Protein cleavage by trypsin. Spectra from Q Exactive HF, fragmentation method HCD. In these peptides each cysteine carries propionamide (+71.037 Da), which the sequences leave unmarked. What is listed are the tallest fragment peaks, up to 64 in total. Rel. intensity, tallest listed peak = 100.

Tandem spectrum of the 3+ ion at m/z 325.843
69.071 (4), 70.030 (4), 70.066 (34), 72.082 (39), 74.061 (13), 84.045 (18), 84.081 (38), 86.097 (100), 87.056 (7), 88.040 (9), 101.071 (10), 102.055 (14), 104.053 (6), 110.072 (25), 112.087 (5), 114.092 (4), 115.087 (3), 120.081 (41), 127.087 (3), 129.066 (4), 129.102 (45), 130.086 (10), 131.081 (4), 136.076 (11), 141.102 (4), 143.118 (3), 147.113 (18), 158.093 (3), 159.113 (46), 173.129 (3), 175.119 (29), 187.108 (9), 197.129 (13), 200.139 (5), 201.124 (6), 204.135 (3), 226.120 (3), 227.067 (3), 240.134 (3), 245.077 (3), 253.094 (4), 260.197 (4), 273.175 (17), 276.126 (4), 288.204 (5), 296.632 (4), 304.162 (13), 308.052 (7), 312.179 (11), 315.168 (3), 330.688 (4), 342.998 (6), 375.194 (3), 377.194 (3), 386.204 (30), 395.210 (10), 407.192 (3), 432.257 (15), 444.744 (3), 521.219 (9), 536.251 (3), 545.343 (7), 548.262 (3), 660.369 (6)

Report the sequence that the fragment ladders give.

For the precursor at m/z 325.843 in charge state 3+, the neutral mass is 974.507 Da.

y series | from C-terminus | start H2O + H+ (19.018):
y1 175.119: +156.101 = R
y2 304.162: +129.043 = E
y3 432.257: +128.095 = K
y4 545.343: +113.086 = L/I
y5 660.369: +115.026 = D
Going from the last y ion to the whole peptide (MH+): 315.15 = a gap that this step does not resolve

Together the steps give (315.15 Da)DLKER, with each open stretch written as its mass. L is written for L/I.

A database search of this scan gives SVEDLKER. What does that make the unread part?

- SVE: calculated 315.143, observed 315.15
The peptide's calculated mass is 974.503 Da.

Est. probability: 99%
What each peak is: 86.097 = L/I immonium, 159.113 = a(2), 72.082 = V immonium, 84.081 = K-17 immonium, 386.204 = y(6)-18^2, 175.119 = y(1), 84.045 = E-18 immonium, 273.175 = y(4)^2, 432.257 = y(3), 102.055 = E immonium, 304.162 = y(2), 395.210 = y(6)^2, 88.040 = D immonium, 187.108 = b(2), 545.343 = y(4), 660.369 = y(5), 112.087 = R-17 immonium, 330.688 = y(5)^2, 444.744 = y(7)^2, 158.093 = y(1)-17, 245.077 = int. ED, 227.067 = int. ED-18